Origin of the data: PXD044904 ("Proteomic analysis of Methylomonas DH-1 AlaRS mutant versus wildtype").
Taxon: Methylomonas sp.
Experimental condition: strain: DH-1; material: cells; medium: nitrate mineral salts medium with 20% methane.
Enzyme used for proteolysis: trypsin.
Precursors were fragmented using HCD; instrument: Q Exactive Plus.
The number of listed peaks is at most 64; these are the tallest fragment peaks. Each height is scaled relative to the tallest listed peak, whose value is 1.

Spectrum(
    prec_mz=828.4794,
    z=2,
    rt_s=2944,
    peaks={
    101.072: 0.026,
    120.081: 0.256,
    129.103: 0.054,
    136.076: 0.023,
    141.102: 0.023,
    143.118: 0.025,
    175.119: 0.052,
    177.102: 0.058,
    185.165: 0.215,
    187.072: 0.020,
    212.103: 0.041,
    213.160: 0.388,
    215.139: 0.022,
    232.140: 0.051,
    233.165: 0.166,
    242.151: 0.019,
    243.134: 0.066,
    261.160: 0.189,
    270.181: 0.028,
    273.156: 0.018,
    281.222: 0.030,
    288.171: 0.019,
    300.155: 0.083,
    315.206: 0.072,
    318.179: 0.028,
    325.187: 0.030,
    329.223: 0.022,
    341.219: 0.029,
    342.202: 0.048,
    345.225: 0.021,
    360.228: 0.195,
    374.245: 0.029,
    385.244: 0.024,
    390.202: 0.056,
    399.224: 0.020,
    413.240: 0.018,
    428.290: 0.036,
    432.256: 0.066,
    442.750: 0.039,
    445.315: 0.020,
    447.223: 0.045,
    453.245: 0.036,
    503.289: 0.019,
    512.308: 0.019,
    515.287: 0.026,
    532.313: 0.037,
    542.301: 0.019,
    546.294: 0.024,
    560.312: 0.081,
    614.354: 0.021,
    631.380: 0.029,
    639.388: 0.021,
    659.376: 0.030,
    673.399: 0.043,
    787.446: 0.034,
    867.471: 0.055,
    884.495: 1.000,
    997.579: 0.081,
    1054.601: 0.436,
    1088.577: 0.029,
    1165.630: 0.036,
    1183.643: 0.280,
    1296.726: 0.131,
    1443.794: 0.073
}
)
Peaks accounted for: Imm-Q 101.07, Imm-F 120.08, y1 175.12, a2 185.17, internal EG 187.07, internal PN 212.10, b2 213.16, internal LE-CO 215.14, y2 232.14, internal LF-CO 233.17, internal LQ 242.15, internal LE 243.13, internal LF 261.16, internal LEG 300.16, internal LPN 325.19, y3 345.23, b3 360.23, internal LFL 374.25, internal FLE 390.20, internal LEGL 413.24, y4 432.26, y8 2+ 442.75, internal FLEG 447.22, internal PNLQ 453.25, internal LFLE 503.29, y5-H2O 542.30, y5 560.31, a6 631.38, b6 659.38, y6 673.40, y7 787.45, y8-NH3 867.47, y8 884.50, y9 997.58, y10 1054.60, y11-H2O 1165.63, y11 1183.64, y12 1296.73, y13 1443.79
Best candidate: VLFLEGLPNLQSLGR
Est. probability: 0.99
PTMs: none
Molecular formula: C76H126N20O21
Monoisotopic mass: 1654.9406 Da
Mass error: +2.2 ppm
Backbone bonds with an ion: 13 of 14
Measured neutral mass: 1654.944 Da
Residues whose order the peaks leave open: V1-L2